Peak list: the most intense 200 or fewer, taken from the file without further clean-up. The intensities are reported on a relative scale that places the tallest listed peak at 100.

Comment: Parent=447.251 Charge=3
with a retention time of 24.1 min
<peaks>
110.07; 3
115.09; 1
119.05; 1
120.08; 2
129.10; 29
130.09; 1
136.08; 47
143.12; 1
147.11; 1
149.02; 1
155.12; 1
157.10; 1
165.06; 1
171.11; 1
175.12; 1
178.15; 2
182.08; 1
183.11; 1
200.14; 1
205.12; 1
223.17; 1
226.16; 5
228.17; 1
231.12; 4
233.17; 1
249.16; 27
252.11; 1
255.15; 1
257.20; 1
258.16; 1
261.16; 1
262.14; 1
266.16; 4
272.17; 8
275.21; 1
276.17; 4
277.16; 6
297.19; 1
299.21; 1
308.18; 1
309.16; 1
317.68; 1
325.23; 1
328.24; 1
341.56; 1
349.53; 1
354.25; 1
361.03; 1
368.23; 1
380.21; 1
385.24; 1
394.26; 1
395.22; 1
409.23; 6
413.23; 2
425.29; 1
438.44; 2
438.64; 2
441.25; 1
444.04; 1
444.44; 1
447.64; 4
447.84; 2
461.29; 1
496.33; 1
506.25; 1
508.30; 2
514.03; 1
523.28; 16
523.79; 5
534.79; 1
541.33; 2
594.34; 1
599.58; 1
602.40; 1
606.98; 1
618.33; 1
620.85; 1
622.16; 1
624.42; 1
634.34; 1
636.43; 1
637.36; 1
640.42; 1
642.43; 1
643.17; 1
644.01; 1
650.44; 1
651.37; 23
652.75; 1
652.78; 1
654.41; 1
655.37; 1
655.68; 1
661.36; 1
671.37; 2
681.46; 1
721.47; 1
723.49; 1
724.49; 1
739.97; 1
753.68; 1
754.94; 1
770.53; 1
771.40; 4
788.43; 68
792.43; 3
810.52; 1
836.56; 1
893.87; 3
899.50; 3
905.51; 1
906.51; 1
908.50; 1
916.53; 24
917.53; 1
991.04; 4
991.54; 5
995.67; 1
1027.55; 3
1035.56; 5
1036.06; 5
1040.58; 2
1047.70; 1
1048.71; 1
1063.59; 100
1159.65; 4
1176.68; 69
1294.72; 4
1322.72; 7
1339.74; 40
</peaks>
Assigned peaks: 175.12 [y1+ +R]; 272.17 [y2+ +P]; 409.23 [y3+ +H]; 205.12 [y3++]; 523.28 [y4+ +N]; 262.14 [y4++]; 651.37 [y5+ +K]; 788.43 [y6+ +H]; 916.53 [y7+ +K]; 1063.59 [y8+ +F]; 1176.68 [y9+ +L]; 277.16 [b2+ +YL]; 534.79 [b8++]; 255.15 [y2-NH3+]; 506.25 [y4-NH3+]; 634.34 [y5-NH3+]; 317.68 [y5-NH3++]; 771.40 [y6-NH3+]; 899.50 [y7-NH3+]; 523.79 [y8-NH3++]; 1159.65 [y9-NH3+]; 671.37 [b5-H2O+]; 249.16 [a2+]; 441.25 [parent-H2O+++]; 1339.74 [parent+]; 233.17 [internal LF-CO]; 252.11 [internal NH]; 261.16 [internal LF]; 266.16 [internal KH]; 276.17 [internal FK]; 380.21 [internal HKN]; 394.26 [internal KHK]; 413.23 [internal FKH]; 508.30 [internal KHKN]; 541.33 [internal FKHK]; 110.07 [imm. H]; 120.08 [imm. F]; 136.08 [imm. Y]; 917.53 [y7+ isotope]
Proposed peptides: {"YLFKHKNHPR": "99%"}
PTMs: none
Intensity explained: 79%
Taxon: Homo sapiens
Precursor neutral mass: 1338.731 Da
Stretches of unproven order: none

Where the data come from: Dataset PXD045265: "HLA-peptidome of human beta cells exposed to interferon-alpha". Organism: Homo sapiens. Sample conditions: strain: ECN90 beta-cell line; material: pancreatic beta cells; treatment: interferon-alpha; fraction: even HPLC fractions pool. Protease: none. MS used: Q Exactive HF.